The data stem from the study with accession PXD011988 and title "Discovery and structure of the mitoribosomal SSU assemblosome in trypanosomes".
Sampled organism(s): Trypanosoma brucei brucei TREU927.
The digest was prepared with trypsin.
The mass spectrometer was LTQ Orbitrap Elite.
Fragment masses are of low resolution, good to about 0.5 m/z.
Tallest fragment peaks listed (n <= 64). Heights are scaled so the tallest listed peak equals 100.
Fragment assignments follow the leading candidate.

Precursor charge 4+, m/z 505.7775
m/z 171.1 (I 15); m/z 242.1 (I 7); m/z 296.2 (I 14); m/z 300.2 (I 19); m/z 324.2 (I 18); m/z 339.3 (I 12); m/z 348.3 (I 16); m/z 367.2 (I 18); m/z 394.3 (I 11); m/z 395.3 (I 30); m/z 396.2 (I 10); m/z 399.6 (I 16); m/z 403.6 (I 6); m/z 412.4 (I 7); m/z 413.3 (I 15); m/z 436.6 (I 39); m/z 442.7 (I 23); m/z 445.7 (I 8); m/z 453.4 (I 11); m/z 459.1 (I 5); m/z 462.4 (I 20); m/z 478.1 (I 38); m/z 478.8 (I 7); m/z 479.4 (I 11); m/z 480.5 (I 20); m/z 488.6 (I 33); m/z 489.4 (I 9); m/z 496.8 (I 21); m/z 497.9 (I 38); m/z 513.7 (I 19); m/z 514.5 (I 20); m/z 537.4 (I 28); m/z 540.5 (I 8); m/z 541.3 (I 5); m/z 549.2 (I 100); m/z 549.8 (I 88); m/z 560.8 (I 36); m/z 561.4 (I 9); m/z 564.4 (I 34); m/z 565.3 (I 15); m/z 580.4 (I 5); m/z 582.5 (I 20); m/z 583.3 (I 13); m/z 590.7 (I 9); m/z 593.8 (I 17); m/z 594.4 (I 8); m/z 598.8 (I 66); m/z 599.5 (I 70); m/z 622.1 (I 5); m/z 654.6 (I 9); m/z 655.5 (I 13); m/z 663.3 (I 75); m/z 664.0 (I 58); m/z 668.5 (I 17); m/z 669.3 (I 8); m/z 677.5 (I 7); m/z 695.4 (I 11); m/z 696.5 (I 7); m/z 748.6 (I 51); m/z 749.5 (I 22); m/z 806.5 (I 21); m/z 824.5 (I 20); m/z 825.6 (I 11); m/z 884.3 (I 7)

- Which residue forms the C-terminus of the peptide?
  R (arginine).

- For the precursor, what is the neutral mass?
  2019.081 Da, i.e. (m/z − 1.00728) × 4.

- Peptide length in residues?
  The peptide has 18 residues.

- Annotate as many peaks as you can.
  y4 (580.4) | y8 2+ (513.7) | y9 2+ (549.2) | y10 2+ (598.8) | y12 3+ (480.5) | y13 2+ (748.6) | y15 3+ (560.8) | b2 (242.1) | b4 (412.4) | b6 (582.5) | b8 (824.5) | b9 2+ (462.4) | b10 2+ (497.9) | y9-H2O 2+ (540.5) | b3-NH3 (324.2) | b4-H2O (394.3) | b6-H2O (564.4) | b8-H2O (806.5) | b9-H2O 2+ (453.4) | y5 2+ or b7 2+ (348.3) | b13-H2O 2+ or y11-H2O 2+ (654.6) | y11 2+ or b13 2+ (663.3) | b7 or y5 (695.4) | b6-H2O isotope (565.3) | b8 isotope (825.6)

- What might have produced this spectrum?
  #1 QLVAIGLEVAAFIDHHMR 99%

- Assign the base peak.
  mz=549.2; ion=y9 2+; description=the last 9 residues (AAFIDHHMR), charge 2+